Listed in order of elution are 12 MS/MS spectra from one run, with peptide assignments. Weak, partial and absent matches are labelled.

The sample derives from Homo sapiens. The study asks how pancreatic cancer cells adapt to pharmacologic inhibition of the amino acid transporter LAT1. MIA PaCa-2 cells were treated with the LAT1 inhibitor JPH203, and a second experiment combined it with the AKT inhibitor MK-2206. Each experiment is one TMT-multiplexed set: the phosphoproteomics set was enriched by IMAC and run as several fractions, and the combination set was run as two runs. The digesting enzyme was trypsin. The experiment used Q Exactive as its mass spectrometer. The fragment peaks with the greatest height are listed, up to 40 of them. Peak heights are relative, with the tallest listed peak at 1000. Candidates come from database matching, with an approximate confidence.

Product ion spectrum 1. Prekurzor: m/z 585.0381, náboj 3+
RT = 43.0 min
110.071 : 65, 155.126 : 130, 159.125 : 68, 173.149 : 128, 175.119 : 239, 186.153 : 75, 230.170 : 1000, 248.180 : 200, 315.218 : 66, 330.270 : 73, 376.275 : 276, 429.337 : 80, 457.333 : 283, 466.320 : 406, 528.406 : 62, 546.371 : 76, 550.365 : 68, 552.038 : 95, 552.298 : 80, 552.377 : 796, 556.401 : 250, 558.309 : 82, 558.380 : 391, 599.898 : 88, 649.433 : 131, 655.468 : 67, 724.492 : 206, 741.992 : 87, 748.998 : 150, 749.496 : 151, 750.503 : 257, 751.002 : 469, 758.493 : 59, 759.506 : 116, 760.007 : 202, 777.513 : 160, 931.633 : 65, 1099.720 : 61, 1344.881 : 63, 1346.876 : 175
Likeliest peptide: (+229.16)-VAFQFPTK(+229.16)K(+229.16)
Posterior probability: 0.90
Error: +1.0 ppm | Explained intensity: 23% | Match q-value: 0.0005 | Taxon: Homo sapiens
Peak labels: 230.170 (intact tag); 376.275 (y1); 466.320 (y4++); 931.633 (y4)

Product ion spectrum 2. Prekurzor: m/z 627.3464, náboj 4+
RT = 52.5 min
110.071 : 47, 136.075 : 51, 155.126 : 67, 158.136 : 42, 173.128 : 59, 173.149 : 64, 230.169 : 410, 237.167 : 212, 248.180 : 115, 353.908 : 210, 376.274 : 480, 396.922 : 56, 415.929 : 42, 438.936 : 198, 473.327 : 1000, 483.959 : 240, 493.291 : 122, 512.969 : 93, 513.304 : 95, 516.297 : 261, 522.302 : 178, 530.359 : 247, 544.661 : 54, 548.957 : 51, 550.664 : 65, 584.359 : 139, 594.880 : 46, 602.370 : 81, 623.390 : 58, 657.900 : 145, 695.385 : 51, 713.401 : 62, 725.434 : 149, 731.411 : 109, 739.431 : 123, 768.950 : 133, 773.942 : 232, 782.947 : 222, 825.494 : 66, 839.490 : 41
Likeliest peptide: (+229.16)-K(+229.16)K(+229.16)DEGS(+79.97)YSLEEPK(+229.16)
Posterior probability: 0.98
Error: +1.0 ppm | Explained intensity: 61% | Taxon: Homo sapiens
Peak labels: 136.075 (Y immonium); 230.169 (intact tag); 237.167 (y2++); 353.908 (b3+++); 376.274 (y1); 396.922 (b4+++); 415.929 (b5+++); 473.327 (y2); 530.359 (b3++); 584.359 (y3-H2O); 594.880 (b4++); 602.370 (y3); 623.390 (b5++); 657.900 (b6-H3PO4++); 713.401 (y4-H2O); 731.411 (y4); 739.431 (b7-H3PO4++); 782.947 (b8-H3PO4++); 839.490 (b9-H3PO4++)

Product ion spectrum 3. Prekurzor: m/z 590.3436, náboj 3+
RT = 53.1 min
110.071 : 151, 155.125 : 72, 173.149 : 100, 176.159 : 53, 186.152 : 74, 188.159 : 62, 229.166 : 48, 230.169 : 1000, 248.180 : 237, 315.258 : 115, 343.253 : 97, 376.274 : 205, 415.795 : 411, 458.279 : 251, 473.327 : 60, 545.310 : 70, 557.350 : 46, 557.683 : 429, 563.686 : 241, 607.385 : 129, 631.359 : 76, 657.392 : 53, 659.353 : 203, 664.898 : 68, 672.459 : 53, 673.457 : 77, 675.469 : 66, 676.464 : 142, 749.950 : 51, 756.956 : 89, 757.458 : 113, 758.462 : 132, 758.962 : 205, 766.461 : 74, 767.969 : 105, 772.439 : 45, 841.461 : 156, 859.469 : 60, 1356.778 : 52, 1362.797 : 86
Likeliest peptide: (+229.16)-IDSNIS(+79.97)PK(+229.16)K(+229.16)
Posterior probability: 0.99
Error: -0.8 ppm | Explained intensity: 57% | Taxon: Homo sapiens
Peak labels: 230.169 (intact tag); 315.258 (a1); 343.253 (b1); 376.274 (y1); 415.795 (y3++); 458.279 (b2); 545.310 (b3); 557.683 (precursor-H3PO4+++); 607.385 (y7-H3PO4++); 631.359 (a4); 659.353 (b4); 664.898 (y8-H3PO4++); 772.439 (b5); 841.461 (b6-H3PO4)

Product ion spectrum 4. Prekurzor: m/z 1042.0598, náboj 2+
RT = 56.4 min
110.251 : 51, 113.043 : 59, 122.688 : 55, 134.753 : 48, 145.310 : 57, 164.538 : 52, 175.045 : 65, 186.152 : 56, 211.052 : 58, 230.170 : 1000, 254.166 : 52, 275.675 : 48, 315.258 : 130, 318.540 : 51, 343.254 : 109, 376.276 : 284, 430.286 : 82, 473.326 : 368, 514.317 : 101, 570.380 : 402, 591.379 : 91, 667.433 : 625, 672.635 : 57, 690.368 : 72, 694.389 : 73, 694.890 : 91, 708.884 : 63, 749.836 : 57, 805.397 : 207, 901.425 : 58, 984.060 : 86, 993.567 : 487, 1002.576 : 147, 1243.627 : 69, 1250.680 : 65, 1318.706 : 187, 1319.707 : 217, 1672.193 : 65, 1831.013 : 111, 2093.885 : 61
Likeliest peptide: (+229.16)-LSMEDSK(+229.16)S(+79.97)PPPK(+229.16)
Posterior probability: 0.75
Other candidates: (+229.16)-LSMEDS(+79.97)K(+229.16)SPPPK(+229.16) (confidence 0.25)
The site of the modification is ambiguous.
Taxon: Homo sapiens
Peak labels (first sequence): 230.170 (intact tag); 315.258 (a1); 343.254 (b1); 376.276 (y1); 430.286 (b2); 473.326 (y2); 570.380 (y3); 667.433 (y4); 690.368 (b4); 805.397 (b5); 1318.706 (b8-H3PO4); 1319.707 (b8-H3PO4 M+1)

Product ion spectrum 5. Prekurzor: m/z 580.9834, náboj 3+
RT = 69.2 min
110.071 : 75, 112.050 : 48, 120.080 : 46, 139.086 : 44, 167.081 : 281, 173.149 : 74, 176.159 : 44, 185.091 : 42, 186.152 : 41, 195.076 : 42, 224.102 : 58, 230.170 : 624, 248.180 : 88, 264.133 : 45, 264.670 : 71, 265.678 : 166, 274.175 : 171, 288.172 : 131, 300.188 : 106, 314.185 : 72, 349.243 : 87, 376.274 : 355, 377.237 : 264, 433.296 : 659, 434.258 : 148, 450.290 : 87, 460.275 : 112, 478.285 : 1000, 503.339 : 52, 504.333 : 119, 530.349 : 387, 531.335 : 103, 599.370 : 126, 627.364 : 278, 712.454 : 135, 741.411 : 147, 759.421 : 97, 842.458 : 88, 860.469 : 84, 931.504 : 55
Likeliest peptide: (+229.16)-FTPPSTALS(+79.97)PGK(+229.16)
Posterior probability: 0.99
Error: +1.1 ppm | Explained intensity: 74% | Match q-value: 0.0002 | Taxon: Homo sapiens
Peak labels: 120.080 (F immonium); 167.081 (internal PS-H2O); 185.091 (internal PS); 230.170 (intact tag); 265.678 (y3++); 300.188 (y4-H3PO4++); 349.243 (a1); 376.274 (y1); 377.237 (b1); 433.296 (y2); 450.290 (a2); 460.275 (b2-H2O); 478.285 (b2); 530.349 (y3); 599.370 (y4-H3PO4); 712.454 (y5-H3PO4); 741.411 (b5-H2O); 759.421 (b5); 842.458 (b6-H2O); 860.469 (b6); 931.504 (b7)

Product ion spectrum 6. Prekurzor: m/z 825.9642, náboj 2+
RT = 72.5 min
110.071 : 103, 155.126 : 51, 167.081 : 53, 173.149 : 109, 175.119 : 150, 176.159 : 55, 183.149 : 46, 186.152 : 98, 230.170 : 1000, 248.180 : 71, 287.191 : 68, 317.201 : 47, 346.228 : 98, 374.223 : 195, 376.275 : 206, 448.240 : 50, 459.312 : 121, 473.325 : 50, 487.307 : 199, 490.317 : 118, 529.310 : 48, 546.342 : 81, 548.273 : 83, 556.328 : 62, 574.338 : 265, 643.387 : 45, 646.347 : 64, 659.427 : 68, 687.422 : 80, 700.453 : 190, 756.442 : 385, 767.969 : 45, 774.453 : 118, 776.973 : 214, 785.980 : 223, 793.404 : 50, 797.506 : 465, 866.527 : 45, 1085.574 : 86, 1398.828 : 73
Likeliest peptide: (+229.16)-GSLSLS(+79.97)PPLNK(+229.16)
Posterior probability: 0.99
Error: -1.3 ppm | Explained intensity: 69% | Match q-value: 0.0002 | Taxon: Homo sapiens
Peak labels: 230.170 (intact tag); 287.191 (b1); 346.228 (a2); 374.223 (b2); 376.275 (y1); 459.312 (a3); 487.307 (b3); 490.317 (y2); 546.342 (a4); 556.328 (b4-H2O); 574.338 (b4); 659.427 (a5); 687.422 (b5); 700.453 (y4); 756.442 (b6-H3PO4); 776.973 (precursor-H3PO4++); 797.506 (y5); 866.527 (y6-H3PO4)

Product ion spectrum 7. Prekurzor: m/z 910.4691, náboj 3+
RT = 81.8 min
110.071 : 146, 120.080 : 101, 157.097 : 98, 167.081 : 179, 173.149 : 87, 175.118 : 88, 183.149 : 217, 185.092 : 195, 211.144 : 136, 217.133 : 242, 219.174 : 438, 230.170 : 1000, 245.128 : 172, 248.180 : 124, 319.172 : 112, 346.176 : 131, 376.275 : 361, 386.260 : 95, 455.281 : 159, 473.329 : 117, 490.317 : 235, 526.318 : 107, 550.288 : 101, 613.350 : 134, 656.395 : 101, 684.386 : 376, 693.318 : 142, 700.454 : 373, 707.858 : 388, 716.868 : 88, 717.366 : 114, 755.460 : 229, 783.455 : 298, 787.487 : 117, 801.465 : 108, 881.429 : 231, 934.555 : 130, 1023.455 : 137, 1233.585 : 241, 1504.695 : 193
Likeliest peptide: (+229.16)-SGS(+79.97)DRNSAILSDPSVFSPLNK(+229.16)
Posterior probability: 0.30
Other candidates: (+229.16)-SGSDRNS(+79.97)AILSDPSVFSPLNK(+229.16) (confidence 0.30); (+229.16)-S(+79.97)GSDRNSAILSDPSVFSPLNK(+229.16) (confidence 0.20); (+229.16)-SGSDRNSAILS(+79.97)DPSVFSPLNK(+229.16) (confidence 0.05)
The site of the modification is ambiguous.
Taxon: Homo sapiens
Peak labels (first sequence): 120.080 (F immonium); 230.170 (intact tag); 376.275 (y1); 490.317 (y2); 550.288 (b9-H3PO4++); 700.454 (y4); 707.858 (b12-H3PO4++); 787.487 (y5); 934.555 (y6)

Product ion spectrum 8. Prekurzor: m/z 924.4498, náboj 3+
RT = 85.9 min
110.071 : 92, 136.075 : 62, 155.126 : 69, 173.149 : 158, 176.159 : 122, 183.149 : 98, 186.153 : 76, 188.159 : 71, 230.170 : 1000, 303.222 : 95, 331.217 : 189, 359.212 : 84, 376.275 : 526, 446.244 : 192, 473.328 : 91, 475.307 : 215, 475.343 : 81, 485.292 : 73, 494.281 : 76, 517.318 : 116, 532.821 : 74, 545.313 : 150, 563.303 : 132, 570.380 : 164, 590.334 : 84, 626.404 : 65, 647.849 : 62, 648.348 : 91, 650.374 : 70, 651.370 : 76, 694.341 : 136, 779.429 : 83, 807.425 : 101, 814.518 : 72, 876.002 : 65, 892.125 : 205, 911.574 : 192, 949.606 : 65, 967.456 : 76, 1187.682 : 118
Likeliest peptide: (+229.16)-TYS(+79.97)MIC(+57.02)LAIDDDDK(+229.16)TDK(+229.16)
Posterior probability: 0.90
Error: -5.0 ppm | Explained intensity: 54% | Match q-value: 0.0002 | Taxon: Homo sapiens
Peak labels: 136.075 (Y immonium); 230.170 (intact tag); 303.222 (a1); 331.217 (b1); 376.275 (y1); 475.307 (y4++); 494.281 (b2); 532.821 (y5++); 563.303 (b3-H3PO4); 590.334 (y6++); 647.849 (y7++); 648.348 (y7++ M+1); 694.341 (b4-H3PO4); 807.425 (b5-H3PO4); 949.606 (y4); 967.456 (b6-H3PO4)

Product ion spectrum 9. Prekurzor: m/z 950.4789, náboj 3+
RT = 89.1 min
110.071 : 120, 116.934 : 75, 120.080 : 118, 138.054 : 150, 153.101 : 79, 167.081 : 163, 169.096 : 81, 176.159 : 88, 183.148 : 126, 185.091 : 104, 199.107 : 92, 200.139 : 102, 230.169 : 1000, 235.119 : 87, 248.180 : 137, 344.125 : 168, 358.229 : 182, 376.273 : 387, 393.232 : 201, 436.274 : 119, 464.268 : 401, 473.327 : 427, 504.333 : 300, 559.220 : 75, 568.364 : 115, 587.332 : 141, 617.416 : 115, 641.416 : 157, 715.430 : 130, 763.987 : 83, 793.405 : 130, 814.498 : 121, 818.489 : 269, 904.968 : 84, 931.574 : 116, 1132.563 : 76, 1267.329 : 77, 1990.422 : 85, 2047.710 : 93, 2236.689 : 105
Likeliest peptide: (+229.16)-YAPSYT(+79.97)PSAPMDTNLLSNIQK(+229.16)
Posterior probability: 0.65
Other candidates: (+229.16)-YAPS(+79.97)YTPSAPMDTNLLSNIQK(+229.16) (confidence 0.15)
The site of the modification is ambiguous.
Taxon: Homo sapiens
Peak labels (first sequence): 230.169 (intact tag); 344.125 (internal PMD); 376.273 (y1); 393.232 (b1); 436.274 (a2); 464.268 (b2); 504.333 (y2); 559.220 (internal PMDTN); 617.416 (y3); 793.405 (b5-H2O); 818.489 (y5); 931.574 (y6)

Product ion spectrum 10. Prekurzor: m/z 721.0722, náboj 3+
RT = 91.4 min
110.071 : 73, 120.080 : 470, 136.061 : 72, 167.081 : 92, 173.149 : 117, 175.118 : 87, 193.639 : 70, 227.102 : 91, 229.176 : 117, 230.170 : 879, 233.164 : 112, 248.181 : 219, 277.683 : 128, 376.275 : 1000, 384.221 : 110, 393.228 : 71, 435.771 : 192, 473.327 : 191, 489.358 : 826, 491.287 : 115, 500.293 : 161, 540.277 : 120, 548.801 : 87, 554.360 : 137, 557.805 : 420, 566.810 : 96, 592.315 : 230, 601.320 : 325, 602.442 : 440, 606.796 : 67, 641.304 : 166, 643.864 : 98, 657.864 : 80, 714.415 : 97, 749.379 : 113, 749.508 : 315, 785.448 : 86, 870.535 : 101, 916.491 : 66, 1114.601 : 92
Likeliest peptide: (+229.16)-RVS(+79.97)SSGLTDSLFILK(+229.16)
Posterior probability: 0.95
Error: -0.6 ppm | Explained intensity: 70% | Taxon: Homo sapiens
Peak labels: 120.080 (F immonium); 193.639 (b1++); 230.170 (intact tag); 277.683 (b3-H3PO4++); 376.275 (y1); 393.228 (b6-H3PO4++); 489.358 (y2); 500.293 (b8-H3PO4++); 540.277 (b8-H2O++); 554.360 (b3-H3PO4); 557.805 (b9-H3PO4++); 601.320 (b10-H3PO4++); 602.442 (y3); 606.796 (b9++); 641.304 (b10-H2O++); 657.864 (b11-H3PO4++); 749.508 (y4); 785.448 (b6-H3PO4); 1114.601 (b9-H3PO4)

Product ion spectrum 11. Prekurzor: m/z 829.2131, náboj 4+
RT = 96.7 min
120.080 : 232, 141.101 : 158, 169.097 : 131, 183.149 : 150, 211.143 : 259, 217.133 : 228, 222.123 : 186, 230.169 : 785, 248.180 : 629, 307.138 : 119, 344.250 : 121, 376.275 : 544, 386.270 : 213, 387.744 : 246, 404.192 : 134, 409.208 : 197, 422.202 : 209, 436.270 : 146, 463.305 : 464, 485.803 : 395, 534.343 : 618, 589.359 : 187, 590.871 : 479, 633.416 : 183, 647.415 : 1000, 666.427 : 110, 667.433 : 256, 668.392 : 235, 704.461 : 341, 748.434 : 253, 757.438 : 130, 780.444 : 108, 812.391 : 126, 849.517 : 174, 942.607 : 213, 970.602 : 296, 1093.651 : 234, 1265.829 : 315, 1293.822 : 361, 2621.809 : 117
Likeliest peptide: (+229.16)-RPPPPPVPLLPPGTS(+79.97)PPVDPFTTLASK(+229.16)
Posterior probability: 0.80
Other candidates: (+229.16)-RPPPPPVPLLPPGT(+79.97)SPPVDPFTTLASK(+229.16) (confidence 0.10)
The site of the modification is ambiguous.
Taxon: Homo sapiens
Peak labels (first sequence): 120.080 (F immonium); 183.149 (internal PL-CO); 211.143 (internal PL); 230.169 (intact tag); 376.275 (y1); 386.270 (b1); 387.744 (b5++); 409.208 (internal PPVD); 436.270 (b6++); 463.305 (y2); 485.803 (b7++); 534.343 (y3); 590.871 (b9++); 647.415 (b10++); 849.517 (y6); 942.607 (a7); 970.602 (b7); 1093.651 (y8); 1265.829 (a10); 1293.822 (b10)

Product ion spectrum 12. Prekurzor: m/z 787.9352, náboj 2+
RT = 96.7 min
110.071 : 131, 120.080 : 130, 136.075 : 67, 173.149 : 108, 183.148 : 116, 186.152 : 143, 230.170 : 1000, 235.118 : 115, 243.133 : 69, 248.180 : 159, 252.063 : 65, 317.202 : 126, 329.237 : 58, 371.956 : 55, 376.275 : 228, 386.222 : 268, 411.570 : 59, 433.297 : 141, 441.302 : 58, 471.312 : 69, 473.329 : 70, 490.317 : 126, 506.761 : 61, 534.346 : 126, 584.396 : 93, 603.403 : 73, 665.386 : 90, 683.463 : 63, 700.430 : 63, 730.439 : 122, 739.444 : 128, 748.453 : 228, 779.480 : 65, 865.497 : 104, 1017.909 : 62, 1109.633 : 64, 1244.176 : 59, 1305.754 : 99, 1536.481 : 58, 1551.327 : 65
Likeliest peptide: (+229.16)-SS(+79.97)LLSLMTGK(+229.16)
Posterior probability: 0.90
Error: +0.1 ppm | Explained intensity: 42% | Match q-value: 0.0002 | Taxon: Homo sapiens
Peak labels: 230.170 (intact tag); 317.202 (b1); 376.275 (y1); 386.222 (b2-H3PO4); 433.297 (y2); 534.346 (y3); 665.386 (y4); 865.497 (y6)